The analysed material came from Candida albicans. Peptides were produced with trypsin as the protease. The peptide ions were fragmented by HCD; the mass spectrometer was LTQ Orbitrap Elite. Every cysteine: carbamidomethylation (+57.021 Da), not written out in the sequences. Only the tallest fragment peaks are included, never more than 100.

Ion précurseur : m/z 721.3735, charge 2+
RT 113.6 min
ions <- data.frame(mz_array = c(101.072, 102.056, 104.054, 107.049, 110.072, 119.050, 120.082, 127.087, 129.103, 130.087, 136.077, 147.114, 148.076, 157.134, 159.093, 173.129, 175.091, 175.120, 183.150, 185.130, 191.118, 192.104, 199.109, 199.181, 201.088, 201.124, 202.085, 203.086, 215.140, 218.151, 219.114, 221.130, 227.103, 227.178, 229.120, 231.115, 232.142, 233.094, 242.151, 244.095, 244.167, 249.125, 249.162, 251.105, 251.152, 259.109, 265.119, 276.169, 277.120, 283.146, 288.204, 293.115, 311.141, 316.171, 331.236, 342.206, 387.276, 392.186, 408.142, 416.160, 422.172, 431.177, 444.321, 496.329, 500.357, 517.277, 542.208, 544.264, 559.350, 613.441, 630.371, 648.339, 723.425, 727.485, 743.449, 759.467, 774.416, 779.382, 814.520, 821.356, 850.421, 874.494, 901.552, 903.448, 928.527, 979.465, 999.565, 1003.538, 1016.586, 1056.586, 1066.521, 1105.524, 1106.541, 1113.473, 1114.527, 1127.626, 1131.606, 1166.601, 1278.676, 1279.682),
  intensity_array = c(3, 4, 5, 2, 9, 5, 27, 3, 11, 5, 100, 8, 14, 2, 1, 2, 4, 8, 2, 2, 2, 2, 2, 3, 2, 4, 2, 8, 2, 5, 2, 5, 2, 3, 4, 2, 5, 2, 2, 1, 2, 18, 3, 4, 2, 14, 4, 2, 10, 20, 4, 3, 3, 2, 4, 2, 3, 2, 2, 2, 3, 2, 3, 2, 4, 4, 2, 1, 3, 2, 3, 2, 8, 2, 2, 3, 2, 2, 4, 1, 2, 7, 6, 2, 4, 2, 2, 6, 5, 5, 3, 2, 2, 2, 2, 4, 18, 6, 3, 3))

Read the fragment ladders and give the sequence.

The precursor ion at m/z 721.3735 carries charge 2+, so its neutral mass is 1440.732 Da.

Beginning at water plus a proton (19.018), read the y ions from the C-terminus:
y1 175.120: +156.102 = R
y2 288.204: +113.084 = L/I
y3 387.276: +99.072 = V
y4 500.357: +113.081 = L/I
y5 613.441: +113.084 = L/I
y6 727.485: +114.044 = N
y7 814.520: +87.035 = S
y8 901.552: +87.032 = S
y9 1016.586: +115.034 = D
y10 1131.606: +115.020 = D
y11 1278.676: +147.070 = F
The gap from the last y ion to the whole peptide (MH+) is 163.06, which corresponds to Y

The match is the peptide YFDDSSNLLVLR. Its calculated mass is 1440.725 Da. Caveat: nothing in these steps tells L from I.

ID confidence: very high, 99%
Annotation: {"imm F": 120.082, "imm Y": 136.077, "y1": 175.120, "int. LL-CO": 199.181, "int. SN": 202.085, "int. LL": 227.178, "a2": 283.146, "y2": 288.204, "b2": 311.141, "y3": 387.276, "y4": 500.357, "y5": 613.441, "y6": 727.485, "y7": 814.520, "y8": 901.552, "y9": 1016.586, "y10": 1131.606, "y11": 1278.676, "y11 isotope": 1279.682}
Likely co-fragmented peptide: AMLAGAGQILGLDGR, 2+, precursor 721.90. Ions: b2 203.086, y2 232.142, b3 316.171, y5 517.277, y7 743.449, y9 928.527, y10 999.565, y11 1056.586, y12 1127.626